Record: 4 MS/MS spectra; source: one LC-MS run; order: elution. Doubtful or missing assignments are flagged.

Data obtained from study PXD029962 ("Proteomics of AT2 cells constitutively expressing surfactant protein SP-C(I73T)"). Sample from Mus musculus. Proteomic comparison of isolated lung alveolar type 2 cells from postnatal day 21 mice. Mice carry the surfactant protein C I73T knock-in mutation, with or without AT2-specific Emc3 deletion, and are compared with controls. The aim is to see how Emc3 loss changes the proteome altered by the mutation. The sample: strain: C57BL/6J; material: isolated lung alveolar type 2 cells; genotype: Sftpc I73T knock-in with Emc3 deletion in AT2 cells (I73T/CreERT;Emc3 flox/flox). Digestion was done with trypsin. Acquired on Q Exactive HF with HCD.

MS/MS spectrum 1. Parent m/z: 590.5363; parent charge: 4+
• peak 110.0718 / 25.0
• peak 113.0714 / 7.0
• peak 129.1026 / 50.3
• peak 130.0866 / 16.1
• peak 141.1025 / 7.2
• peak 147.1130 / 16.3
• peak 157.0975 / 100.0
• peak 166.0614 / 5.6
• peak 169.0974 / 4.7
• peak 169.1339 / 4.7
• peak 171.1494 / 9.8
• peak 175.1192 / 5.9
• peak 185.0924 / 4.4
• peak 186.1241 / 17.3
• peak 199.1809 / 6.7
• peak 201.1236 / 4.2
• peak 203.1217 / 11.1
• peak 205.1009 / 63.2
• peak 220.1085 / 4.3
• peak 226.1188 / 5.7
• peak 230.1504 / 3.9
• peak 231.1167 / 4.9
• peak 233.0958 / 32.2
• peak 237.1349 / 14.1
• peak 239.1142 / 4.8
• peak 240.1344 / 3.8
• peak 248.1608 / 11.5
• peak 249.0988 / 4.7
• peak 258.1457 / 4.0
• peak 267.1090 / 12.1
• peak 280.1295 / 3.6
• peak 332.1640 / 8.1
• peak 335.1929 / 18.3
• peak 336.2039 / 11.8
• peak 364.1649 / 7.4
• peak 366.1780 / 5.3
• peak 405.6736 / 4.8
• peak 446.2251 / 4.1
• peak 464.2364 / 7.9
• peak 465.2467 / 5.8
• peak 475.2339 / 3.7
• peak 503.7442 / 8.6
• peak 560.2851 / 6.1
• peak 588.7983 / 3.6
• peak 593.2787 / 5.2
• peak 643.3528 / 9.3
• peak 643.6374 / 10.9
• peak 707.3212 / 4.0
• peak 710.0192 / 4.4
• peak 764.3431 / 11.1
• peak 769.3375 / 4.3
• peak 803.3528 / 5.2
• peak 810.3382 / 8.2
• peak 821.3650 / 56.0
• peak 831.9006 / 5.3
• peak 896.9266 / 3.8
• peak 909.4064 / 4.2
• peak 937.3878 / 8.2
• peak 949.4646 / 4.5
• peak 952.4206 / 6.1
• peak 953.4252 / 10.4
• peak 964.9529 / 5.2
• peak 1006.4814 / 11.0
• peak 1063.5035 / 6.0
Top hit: TMVVHEK(cam)QDDLGKGGNEESTK
Est. probability: 0.50
Not ruled out: TMVVH(cam)EKQDDLGKGGNEESTK, 0.10; TMVVHEKQDDLGK(cam)GGNEESTK, 0.05; something unlisted, 0.35
The site of the modification is ambiguous.
Fragment annotation, assuming the first:
• peak 110.0718 / 25.0 <imm H>
• peak 113.0714 / 7.0 <?>
• peak 129.1026 / 50.3 <y1-H2O>
• peak 130.0866 / 16.1 <y1-NH3>
• peak 141.1025 / 7.2 <?>
• peak 147.1130 / 16.3 <y1>
• peak 157.0975 / 100.0 <?>
• peak 166.0614 / 5.6 <?>
• peak 169.0974 / 4.7 <?>
• peak 169.1339 / 4.7 <?>
• peak 171.1494 / 9.8 <?>
• peak 175.1192 / 5.9 <?>
• peak 185.0924 / 4.4 <?>
• peak 186.1241 / 17.3 <int(GK)>
• peak 199.1809 / 6.7 <?>
• peak 201.1236 / 4.2 <?>
• peak 203.1217 / 11.1 <int(MV-CO)>
• peak 205.1009 / 63.2 <a2>
• peak 220.1085 / 4.3 <?>
• peak 226.1188 / 5.7 <?>
• peak 230.1504 / 3.9 <y2-H2O>
• peak 231.1167 / 4.9 <int(MV)>
• peak 233.0958 / 32.2 <b2>
• peak 237.1349 / 14.1 <int(VH)>
• peak 239.1142 / 4.8 <int(HE-CO)>
• peak 240.1344 / 3.8 <?>
• peak 248.1608 / 11.5 <y2>
• peak 249.0988 / 4.7 <int(HE-H2O)>
• peak 258.1457 / 4.0 <?>
• peak 267.1090 / 12.1 <int(HE)>
• peak 280.1295 / 3.6 <?>
• peak 332.1640 / 8.1 <b3>
• peak 335.1929 / 18.3 <y3>
• peak 336.2039 / 11.8 <int(VVH)>
• peak 364.1649 / 7.4 <?>
• peak 366.1780 / 5.3 <int(VHE)>
• peak 405.6736 / 4.8 <?>
• peak 446.2251 / 4.1 <y4-H2O>
• peak 464.2364 / 7.9 <y4>
• peak 465.2467 / 5.8 <int(VVHE)>
• peak 475.2339 / 3.7 <y9++>
• peak 503.7442 / 8.6 <y10++>
• peak 560.2851 / 6.1 <y11++>
• peak 588.7983 / 3.6 <?>
• peak 593.2787 / 5.2 <y5>
• peak 643.3528 / 9.3 <?>
• peak 643.6374 / 10.9 <y17+++>
• peak 707.3212 / 4.0 <y6>
• peak 710.0192 / 4.4 <?>
• peak 764.3431 / 11.1 <y7>
• peak 769.3375 / 4.3 <?>
• peak 803.3528 / 5.2 <y8-H2O>
• peak 810.3382 / 8.2 <?>
• peak 821.3650 / 56.0 <y8>
• peak 831.9006 / 5.3 <y15++>
• peak 896.9266 / 3.8 <?>
• peak 909.4064 / 4.2 <?>
• peak 937.3878 / 8.2 <?>
• peak 949.4646 / 4.5 <y9>
• peak 952.4206 / 6.1 <?>
• peak 953.4252 / 10.4 <?>
• peak 964.9529 / 5.2 <y17++>
• peak 1006.4814 / 11.0 <y10>
• peak 1063.5035 / 6.0 <?>

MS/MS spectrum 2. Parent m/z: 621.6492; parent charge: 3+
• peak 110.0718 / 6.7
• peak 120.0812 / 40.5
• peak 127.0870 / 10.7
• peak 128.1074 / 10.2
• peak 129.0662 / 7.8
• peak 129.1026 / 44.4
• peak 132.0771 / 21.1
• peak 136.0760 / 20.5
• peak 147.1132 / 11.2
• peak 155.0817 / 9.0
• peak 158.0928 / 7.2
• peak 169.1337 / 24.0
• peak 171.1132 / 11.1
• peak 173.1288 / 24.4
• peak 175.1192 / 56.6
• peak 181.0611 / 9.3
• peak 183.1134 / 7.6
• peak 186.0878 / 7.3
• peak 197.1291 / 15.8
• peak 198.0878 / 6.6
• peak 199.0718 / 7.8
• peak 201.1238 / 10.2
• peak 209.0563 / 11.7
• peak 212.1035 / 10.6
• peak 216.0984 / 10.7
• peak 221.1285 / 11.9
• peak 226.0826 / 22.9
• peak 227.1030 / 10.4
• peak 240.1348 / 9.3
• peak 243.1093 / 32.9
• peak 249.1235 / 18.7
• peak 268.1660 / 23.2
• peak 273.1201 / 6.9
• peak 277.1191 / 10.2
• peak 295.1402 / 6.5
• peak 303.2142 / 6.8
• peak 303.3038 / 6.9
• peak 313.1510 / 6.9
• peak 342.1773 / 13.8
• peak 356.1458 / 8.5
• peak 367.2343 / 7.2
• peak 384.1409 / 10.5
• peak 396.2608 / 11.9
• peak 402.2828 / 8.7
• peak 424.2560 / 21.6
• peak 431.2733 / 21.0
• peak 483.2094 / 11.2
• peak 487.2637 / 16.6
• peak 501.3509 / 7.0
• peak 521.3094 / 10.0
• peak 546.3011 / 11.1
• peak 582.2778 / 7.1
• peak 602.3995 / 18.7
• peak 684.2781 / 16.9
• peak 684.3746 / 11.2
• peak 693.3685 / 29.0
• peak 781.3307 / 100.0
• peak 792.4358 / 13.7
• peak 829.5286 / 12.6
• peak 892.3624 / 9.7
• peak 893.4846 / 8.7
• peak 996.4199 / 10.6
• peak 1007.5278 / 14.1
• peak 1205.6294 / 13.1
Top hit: NQVAMNPTNTVFDAK(cam)R
Est. probability: 0.60
Not ruled out: something unlisted, 0.40
Fragment annotation:
• peak 110.0718 / 6.7 <?>
• peak 120.0812 / 40.5 <imm F>
• peak 127.0870 / 10.7 <?>
• peak 128.1074 / 10.2 <?>
• peak 129.0662 / 7.8 <?>
• peak 129.1026 / 44.4 <?>
• peak 132.0771 / 21.1 <?>
• peak 136.0760 / 20.5 <?>
• peak 147.1132 / 11.2 <?>
• peak 155.0817 / 9.0 <?>
• peak 158.0928 / 7.2 <y1-NH3>
• peak 169.1337 / 24.0 <?>
• peak 171.1132 / 11.1 <?>
• peak 173.1288 / 24.4 <?>
• peak 175.1192 / 56.6 <y1>
• peak 181.0611 / 9.3 <?>
• peak 183.1134 / 7.6 <?>
• peak 186.0878 / 7.3 <?>
• peak 197.1291 / 15.8 <?>
• peak 198.0878 / 6.6 <?>
• peak 199.0718 / 7.8 <?>
• peak 201.1238 / 10.2 <?>
• peak 209.0563 / 11.7 <?>
• peak 212.1035 / 10.6 <?>
• peak 216.0984 / 10.7 <?>
• peak 221.1285 / 11.9 <?>
• peak 226.0826 / 22.9 <b2-NH3>
• peak 227.1030 / 10.4 <?>
• peak 240.1348 / 9.3 <?>
• peak 243.1093 / 32.9 <b2>
• peak 249.1235 / 18.7 <?>
• peak 268.1660 / 23.2 <?>
• peak 273.1201 / 6.9 <?>
• peak 277.1191 / 10.2 <?>
• peak 295.1402 / 6.5 <int(NPT-H2O)>
• peak 303.2142 / 6.8 <?>
• peak 303.3038 / 6.9 <?>
• peak 313.1510 / 6.9 <int(NPT)>
• peak 342.1773 / 13.8 <b3>
• peak 356.1458 / 8.5 <?>
• peak 367.2343 / 7.2 <?>
• peak 384.1409 / 10.5 <?>
• peak 396.2608 / 11.9 <?>
• peak 402.2828 / 8.7 <?>
• peak 424.2560 / 21.6 <?>
• peak 431.2733 / 21.0 <y3>
• peak 483.2094 / 11.2 <?>
• peak 487.2637 / 16.6 <?>
• peak 501.3509 / 7.0 <?>
• peak 521.3094 / 10.0 <?>
• peak 546.3011 / 11.1 <y4>
• peak 582.2778 / 7.1 <?>
• peak 602.3995 / 18.7 <?>
• peak 684.2781 / 16.9 <?>
• peak 684.3746 / 11.2 <?>
• peak 693.3685 / 29.0 <y5>
• peak 781.3307 / 100.0 <?>
• peak 792.4358 / 13.7 <y6>
• peak 829.5286 / 12.6 <?>
• peak 892.3624 / 9.7 <?>
• peak 893.4846 / 8.7 <y7>
• peak 996.4199 / 10.6 <?>
• peak 1007.5278 / 14.1 <y8>
• peak 1205.6294 / 13.1 <y10>

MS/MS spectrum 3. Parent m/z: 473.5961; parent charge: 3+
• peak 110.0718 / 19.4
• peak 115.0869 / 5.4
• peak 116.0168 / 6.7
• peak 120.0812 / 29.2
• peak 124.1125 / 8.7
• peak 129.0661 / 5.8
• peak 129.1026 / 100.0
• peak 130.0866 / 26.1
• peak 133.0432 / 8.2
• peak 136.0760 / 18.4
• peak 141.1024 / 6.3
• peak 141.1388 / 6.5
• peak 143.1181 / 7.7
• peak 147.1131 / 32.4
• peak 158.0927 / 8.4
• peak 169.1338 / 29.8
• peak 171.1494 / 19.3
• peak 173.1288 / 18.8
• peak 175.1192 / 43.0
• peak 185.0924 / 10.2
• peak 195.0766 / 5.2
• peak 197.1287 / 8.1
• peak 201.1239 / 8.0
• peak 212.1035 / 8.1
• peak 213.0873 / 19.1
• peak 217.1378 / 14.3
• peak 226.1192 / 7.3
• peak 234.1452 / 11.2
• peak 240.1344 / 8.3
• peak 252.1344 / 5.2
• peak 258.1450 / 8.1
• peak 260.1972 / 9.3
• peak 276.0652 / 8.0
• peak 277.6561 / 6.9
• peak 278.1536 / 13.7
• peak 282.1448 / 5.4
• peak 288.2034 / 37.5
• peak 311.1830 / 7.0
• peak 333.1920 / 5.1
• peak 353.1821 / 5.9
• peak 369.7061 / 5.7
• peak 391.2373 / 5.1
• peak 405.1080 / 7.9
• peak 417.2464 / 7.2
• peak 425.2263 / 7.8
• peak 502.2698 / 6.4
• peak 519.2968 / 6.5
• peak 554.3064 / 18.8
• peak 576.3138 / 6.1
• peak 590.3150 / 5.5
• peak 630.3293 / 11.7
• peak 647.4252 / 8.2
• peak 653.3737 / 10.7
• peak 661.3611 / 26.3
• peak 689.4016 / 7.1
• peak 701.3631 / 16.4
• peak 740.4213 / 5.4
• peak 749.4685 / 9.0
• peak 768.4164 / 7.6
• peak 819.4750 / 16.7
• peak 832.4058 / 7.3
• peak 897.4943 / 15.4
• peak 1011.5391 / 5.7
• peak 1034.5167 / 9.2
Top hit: PPGRNPFVHELR
Est. probability: 0.99
Fragment annotation:
• peak 110.0718 / 19.4 <imm H>
• peak 115.0869 / 5.4 <?>
• peak 116.0168 / 6.7 <?>
• peak 120.0812 / 29.2 <imm F>
• peak 124.1125 / 8.7 <?>
• peak 129.0661 / 5.8 <?>
• peak 129.1026 / 100.0 <?>
• peak 130.0866 / 26.1 <?>
• peak 133.0432 / 8.2 <?>
• peak 136.0760 / 18.4 <?>
• peak 141.1024 / 6.3 <?>
• peak 141.1388 / 6.5 <?>
• peak 143.1181 / 7.7 <?>
• peak 147.1131 / 32.4 <?>
• peak 158.0927 / 8.4 <y1-NH3>
• peak 169.1338 / 29.8 <?>
• peak 171.1494 / 19.3 <?>
• peak 173.1288 / 18.8 <?>
• peak 175.1192 / 43.0 <y1>
• peak 185.0924 / 10.2 <?>
• peak 195.0766 / 5.2 <?>
• peak 197.1287 / 8.1 <?>
• peak 201.1239 / 8.0 <?>
• peak 212.1035 / 8.1 <?>
• peak 213.0873 / 19.1 <?>
• peak 217.1378 / 14.3 <?>
• peak 226.1192 / 7.3 <?>
• peak 234.1452 / 11.2 <?>
• peak 240.1344 / 8.3 <?>
• peak 252.1344 / 5.2 <b3>
• peak 258.1450 / 8.1 <?>
• peak 260.1972 / 9.3 <?>
• peak 276.0652 / 8.0 <?>
• peak 277.6561 / 6.9 <y4++>
• peak 278.1536 / 13.7 <?>
• peak 282.1448 / 5.4 <?>
• peak 288.2034 / 37.5 <y2>
• peak 311.1830 / 7.0 <int(PGR)>
• peak 333.1920 / 5.1 <?>
• peak 353.1821 / 5.9 <?>
• peak 369.7061 / 5.7 <?>
• peak 391.2373 / 5.1 <?>
• peak 405.1080 / 7.9 <?>
• peak 417.2464 / 7.2 <y3>
• peak 425.2263 / 7.8 <int(PGRN)>
• peak 502.2698 / 6.4 <?>
• peak 519.2968 / 6.5 <?>
• peak 554.3064 / 18.8 <y4>
• peak 576.3138 / 6.1 <?>
• peak 590.3150 / 5.5 <?>
• peak 630.3293 / 11.7 <?>
• peak 647.4252 / 8.2 <?>
• peak 653.3737 / 10.7 <y5>
• peak 661.3611 / 26.3 <y11++>
• peak 689.4016 / 7.1 <?>
• peak 701.3631 / 16.4 <?>
• peak 740.4213 / 5.4 <?>
• peak 749.4685 / 9.0 <?>
• peak 768.4164 / 7.6 <?>
• peak 819.4750 / 16.7 <?>
• peak 832.4058 / 7.3 <?>
• peak 897.4943 / 15.4 <y7>
• peak 1011.5391 / 5.7 <y8>
• peak 1034.5167 / 9.2 <?>

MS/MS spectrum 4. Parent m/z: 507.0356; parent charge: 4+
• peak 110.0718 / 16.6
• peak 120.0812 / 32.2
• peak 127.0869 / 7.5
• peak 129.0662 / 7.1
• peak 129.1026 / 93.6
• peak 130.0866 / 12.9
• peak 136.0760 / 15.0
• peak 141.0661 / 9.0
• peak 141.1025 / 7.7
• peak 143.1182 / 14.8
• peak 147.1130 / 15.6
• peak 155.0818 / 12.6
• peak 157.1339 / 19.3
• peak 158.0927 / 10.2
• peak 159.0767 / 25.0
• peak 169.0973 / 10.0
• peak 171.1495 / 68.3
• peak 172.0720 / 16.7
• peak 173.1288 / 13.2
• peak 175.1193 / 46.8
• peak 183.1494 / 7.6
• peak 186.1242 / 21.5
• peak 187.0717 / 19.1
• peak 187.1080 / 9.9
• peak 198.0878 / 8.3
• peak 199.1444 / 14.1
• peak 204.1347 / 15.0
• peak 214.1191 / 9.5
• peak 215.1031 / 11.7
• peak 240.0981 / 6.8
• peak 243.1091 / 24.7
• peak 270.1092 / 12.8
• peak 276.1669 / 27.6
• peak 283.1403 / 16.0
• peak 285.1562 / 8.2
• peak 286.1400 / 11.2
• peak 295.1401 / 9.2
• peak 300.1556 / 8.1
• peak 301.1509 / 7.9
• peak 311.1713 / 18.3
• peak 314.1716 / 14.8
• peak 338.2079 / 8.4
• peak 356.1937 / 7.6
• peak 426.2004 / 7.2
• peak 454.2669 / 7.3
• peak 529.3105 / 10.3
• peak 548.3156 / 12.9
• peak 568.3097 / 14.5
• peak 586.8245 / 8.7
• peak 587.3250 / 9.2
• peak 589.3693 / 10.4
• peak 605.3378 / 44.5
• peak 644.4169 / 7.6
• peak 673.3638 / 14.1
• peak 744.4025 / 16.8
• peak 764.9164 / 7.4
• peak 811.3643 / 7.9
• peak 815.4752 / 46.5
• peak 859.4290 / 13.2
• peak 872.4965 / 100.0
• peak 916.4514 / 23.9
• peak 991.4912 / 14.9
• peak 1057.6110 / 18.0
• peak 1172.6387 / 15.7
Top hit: VVDALGNAIDGKGPIGSK(cam)TR
Est. probability: 0.75
Not ruled out: something unlisted, 0.25
Fragment annotation:
• peak 110.0718 / 16.6 <?>
• peak 120.0812 / 32.2 <?>
• peak 127.0869 / 7.5 <?>
• peak 129.0662 / 7.1 <?>
• peak 129.1026 / 93.6 <?>
• peak 130.0866 / 12.9 <?>
• peak 136.0760 / 15.0 <?>
• peak 141.0661 / 9.0 <?>
• peak 141.1025 / 7.7 <?>
• peak 143.1182 / 14.8 <?>
• peak 147.1130 / 15.6 <?>
• peak 155.0818 / 12.6 <?>
• peak 157.1339 / 19.3 <?>
• peak 158.0927 / 10.2 <y1-NH3>
• peak 159.0767 / 25.0 <?>
• peak 169.0973 / 10.0 <?>
• peak 171.1495 / 68.3 <a2>
• peak 172.0720 / 16.7 <?>
• peak 173.1288 / 13.2 <?>
• peak 175.1193 / 46.8 <y1>
• peak 183.1494 / 7.6 <?>
• peak 186.1242 / 21.5 <?>
• peak 187.0717 / 19.1 <?>
• peak 187.1080 / 9.9 <?>
• peak 198.0878 / 8.3 <?>
• peak 199.1444 / 14.1 <b2>
• peak 204.1347 / 15.0 <?>
• peak 214.1191 / 9.5 <?>
• peak 215.1031 / 11.7 <?>
• peak 240.0981 / 6.8 <?>
• peak 243.1091 / 24.7 <int(GNA)>
• peak 270.1092 / 12.8 <?>
• peak 276.1669 / 27.6 <y2>
• peak 283.1403 / 16.0 <?>
• peak 285.1562 / 8.2 <int(LGN)>
• peak 286.1400 / 11.2 <int(VDA)>
• peak 295.1401 / 9.2 <?>
• peak 300.1556 / 8.1 <int(DAL)>
• peak 301.1509 / 7.9 <int(DGK)>
• peak 311.1713 / 18.3 <?>
• peak 314.1716 / 14.8 <b3>
• peak 338.2079 / 8.4 <?>
• peak 356.1937 / 7.6 <int(ALGN)>
• peak 426.2004 / 7.2 <?>
• peak 454.2669 / 7.3 <?>
• peak 529.3105 / 10.3 <y10++>
• peak 548.3156 / 12.9 <y4>
• peak 568.3097 / 14.5 <b12-H2O++>
• peak 586.8245 / 8.7 <y11++>
• peak 587.3250 / 9.2 <y5-H2O>
• peak 589.3693 / 10.4 <?>
• peak 605.3378 / 44.5 <y5>
• peak 644.4169 / 7.6 <?>
• peak 673.3638 / 14.1 <?>
• peak 744.4025 / 16.8 <?>
• peak 764.9164 / 7.4 <?>
• peak 811.3643 / 7.9 <?>
• peak 815.4752 / 46.5 <y7>
• peak 859.4290 / 13.2 <?>
• peak 872.4965 / 100.0 <y8>
• peak 916.4514 / 23.9 <?>
• peak 991.4912 / 14.9 <?>
• peak 1057.6110 / 18.0 <y10>
• peak 1172.6387 / 15.7 <y11>